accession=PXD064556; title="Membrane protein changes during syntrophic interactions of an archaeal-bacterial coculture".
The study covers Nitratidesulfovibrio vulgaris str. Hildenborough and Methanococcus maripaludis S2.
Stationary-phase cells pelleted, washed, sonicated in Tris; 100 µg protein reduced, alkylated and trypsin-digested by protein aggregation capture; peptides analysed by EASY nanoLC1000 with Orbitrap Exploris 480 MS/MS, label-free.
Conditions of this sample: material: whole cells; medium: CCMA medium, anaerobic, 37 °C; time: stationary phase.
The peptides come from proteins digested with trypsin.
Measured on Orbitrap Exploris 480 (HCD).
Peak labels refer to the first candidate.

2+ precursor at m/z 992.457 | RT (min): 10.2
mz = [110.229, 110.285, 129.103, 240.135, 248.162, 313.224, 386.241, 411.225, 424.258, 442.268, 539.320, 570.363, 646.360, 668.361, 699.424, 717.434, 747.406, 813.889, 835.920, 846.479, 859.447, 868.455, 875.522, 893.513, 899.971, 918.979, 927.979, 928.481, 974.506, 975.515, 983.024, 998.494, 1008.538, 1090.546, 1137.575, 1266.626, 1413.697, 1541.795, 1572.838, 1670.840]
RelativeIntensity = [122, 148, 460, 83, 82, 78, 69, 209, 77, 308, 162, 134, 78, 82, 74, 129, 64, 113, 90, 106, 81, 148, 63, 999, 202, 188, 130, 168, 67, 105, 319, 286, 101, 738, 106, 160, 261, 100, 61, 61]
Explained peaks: y11 (998.494), y18^2 (813.889), y1-H2O (129.103)
Assignment: GN(deam)GGAPANSGTTPPAGNATDGAK
Reliability: tentative
Alternative assignments: none close
Measured neutral mass: 1982.899 Da